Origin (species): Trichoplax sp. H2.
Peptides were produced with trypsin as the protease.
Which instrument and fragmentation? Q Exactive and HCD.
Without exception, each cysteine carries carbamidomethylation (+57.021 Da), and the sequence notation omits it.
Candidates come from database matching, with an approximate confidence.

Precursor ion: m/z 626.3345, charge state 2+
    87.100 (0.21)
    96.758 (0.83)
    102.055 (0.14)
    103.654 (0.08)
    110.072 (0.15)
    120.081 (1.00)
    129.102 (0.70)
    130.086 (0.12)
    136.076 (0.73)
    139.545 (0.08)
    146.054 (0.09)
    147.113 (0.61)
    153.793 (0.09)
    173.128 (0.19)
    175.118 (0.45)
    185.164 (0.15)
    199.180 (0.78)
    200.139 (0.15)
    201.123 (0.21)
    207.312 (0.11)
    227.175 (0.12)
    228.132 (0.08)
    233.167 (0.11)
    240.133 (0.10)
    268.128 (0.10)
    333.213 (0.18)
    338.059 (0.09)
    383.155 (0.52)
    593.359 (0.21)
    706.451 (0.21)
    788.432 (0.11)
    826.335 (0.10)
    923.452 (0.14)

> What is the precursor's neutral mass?
Multiplying (m/z − 1.00728) by 2 gives a neutral mass of 1250.654 Da.

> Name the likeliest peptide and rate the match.
[Gln->pyro-Glu]-QGVDYLFLSVK
Estimated probability: 99%
Other contenders: none found

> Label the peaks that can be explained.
{"imm F": 120.081, "y1-H2O": 129.102, "y1-NH3": 130.086, "imm Y": 136.076, "y1": 147.113, "internal-LS-CO": 173.128, "internal-LS": 201.123, "a3": 240.133, "b3": 268.128, "y3": 333.213, "b4": 383.155, "y5": 593.359, "y6": 706.451}

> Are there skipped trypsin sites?
No missed sites.

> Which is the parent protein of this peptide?
Uncharacterized protein (TRIADDRAFT_24598, B3RUE9, Trichoplax adhaerens), residues 149 to 159.